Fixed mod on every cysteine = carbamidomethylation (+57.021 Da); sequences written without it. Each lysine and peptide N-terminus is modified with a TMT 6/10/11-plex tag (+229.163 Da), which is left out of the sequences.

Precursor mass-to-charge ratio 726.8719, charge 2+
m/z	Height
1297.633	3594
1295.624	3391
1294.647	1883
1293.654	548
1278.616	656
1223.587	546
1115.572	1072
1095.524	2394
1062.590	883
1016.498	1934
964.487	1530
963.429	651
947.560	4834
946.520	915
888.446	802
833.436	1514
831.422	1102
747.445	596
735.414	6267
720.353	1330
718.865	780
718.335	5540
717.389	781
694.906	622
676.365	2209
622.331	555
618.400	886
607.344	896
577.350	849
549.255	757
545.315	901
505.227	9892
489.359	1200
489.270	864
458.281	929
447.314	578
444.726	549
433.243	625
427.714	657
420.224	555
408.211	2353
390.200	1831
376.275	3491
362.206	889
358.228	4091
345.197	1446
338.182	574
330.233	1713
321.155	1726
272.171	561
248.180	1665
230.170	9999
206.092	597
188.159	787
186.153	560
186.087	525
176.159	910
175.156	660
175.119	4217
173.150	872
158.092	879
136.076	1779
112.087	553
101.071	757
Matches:
  QMGGDLGQVYR, 0.90
Modified residues: only the fixed ones; Elemental formula: C59[13C]4H102N17[15N]O19S; Bond coverage: 8 of 10; Protein: Arginine kinase (Q9NH48); Residues: 234-244; Observed mass: 1451.729 Da; Order not shown by the fragments: G3-D5
Assignments: 230.170 -> tag ion, 735.414 -> y6, 718.335 -> b5, 175.119 -> y1, 358.228 -> b1, 1095.524 -> y10, 1016.498 -> b8, 136.076 -> Y immonium, 321.155 -> y2-NH3, 330.233 -> a1, 964.487 -> y9, 831.422 -> b6, 1115.572 -> b9, 158.092 -> y1-NH3, 489.270 -> b2, 888.446 -> b7, 101.071 -> Q immonium, 338.182 -> y2, 622.331 -> y5, 420.224 -> y3-NH3, 112.087 -> R-NH3 immonium

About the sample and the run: The sample was prepared from Eriocheir sinensis. Conditions of this sample: material: androgenic gland. Protein digestion was performed with trypsin. Acquired on Q Exactive HF with HCD.